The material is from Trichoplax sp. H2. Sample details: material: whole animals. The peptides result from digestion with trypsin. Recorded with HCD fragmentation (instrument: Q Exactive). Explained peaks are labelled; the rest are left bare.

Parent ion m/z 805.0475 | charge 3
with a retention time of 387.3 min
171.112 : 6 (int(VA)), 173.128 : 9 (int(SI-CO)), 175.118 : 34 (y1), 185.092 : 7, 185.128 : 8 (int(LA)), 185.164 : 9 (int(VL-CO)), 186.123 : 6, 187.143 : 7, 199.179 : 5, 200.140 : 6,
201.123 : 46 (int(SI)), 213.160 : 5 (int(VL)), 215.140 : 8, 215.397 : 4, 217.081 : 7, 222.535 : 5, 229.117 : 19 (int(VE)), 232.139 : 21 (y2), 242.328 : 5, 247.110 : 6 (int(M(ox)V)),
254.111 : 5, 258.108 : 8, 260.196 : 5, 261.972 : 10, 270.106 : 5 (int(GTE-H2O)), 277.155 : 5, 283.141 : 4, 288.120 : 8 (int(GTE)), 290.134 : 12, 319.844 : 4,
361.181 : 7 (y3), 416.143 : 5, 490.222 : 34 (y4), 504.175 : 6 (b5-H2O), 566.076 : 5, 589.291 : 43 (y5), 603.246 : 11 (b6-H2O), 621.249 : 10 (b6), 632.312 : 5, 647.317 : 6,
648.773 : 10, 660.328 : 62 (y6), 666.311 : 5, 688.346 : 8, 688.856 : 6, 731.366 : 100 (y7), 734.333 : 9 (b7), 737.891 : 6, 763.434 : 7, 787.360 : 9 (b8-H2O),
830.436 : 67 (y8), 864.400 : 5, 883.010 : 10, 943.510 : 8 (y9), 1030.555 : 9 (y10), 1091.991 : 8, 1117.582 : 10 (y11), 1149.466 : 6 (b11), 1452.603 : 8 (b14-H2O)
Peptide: SGTEM(ox)VLADDNFSSIVAAVEEGR
ID confidence: confident
PTMs: oxidation on M5
Chemical formula: C100H161N27O40S
Monoisotopic mass: 2412.1115 Da
Precursor error: +3.8 ppm
Intensity explained: 74%
Backbone bonds with an ion: 14 of 22
From protein: Calcium-transporting ATPase (TRIADDRAFT_28963, B3S4L8)
Protein positions: 728-750
Observed mass: 2412.121 Da